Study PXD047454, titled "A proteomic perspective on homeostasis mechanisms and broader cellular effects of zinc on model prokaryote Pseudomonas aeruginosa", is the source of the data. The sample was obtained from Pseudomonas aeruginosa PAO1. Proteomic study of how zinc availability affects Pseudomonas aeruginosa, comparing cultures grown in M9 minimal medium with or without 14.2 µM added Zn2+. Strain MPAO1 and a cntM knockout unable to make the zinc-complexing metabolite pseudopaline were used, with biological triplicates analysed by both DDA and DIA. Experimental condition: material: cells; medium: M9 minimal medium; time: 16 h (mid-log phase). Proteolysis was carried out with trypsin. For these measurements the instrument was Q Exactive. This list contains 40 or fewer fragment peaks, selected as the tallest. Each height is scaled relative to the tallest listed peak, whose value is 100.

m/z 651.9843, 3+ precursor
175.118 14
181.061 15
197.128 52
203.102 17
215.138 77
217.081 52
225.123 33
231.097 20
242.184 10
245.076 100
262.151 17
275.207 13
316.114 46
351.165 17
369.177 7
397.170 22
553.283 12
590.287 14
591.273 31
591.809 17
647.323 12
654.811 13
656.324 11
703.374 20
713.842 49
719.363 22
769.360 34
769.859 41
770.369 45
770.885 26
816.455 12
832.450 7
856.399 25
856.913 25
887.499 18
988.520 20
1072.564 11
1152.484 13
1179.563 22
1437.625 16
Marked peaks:
y(2): 275.21
y(8): 988.52
y(10)²⁺: 591.81
y(11)²⁺: 656.32
y(12)²⁺: 713.84
y(15)²⁺: 856.40
b(13): 1437.63
y(11)-H2O²⁺: 647.32
b(2)-H2O: 225.12
b(4)-H2O: 397.17
a(2): 215.14
Possible identities: {"ELGDIDEGHNEVEELKK": 0.90}
Chemical formula: C82H132N22O33; Precursor mass error: -0.8 ppm; Explained intensity: 29%; Backbone bonds with an ion: 7 of 16; Precursor neutral mass: 1952.931 Da; Residues whose order the peaks leave open: E1-L2, G3-I5, G8-H9, N10-E13, E14-L15
Probable second peptide in the scan: DEAVTEQSEMLKAEESR, 3+, precursor 651.30. Ions: y(1) 175.12, b(2) 245.08, y(2) 262.15, b(3) 316.11, y(5) 591.27, y(6) 719.36, y(7) 832.45, y(10) 1179.56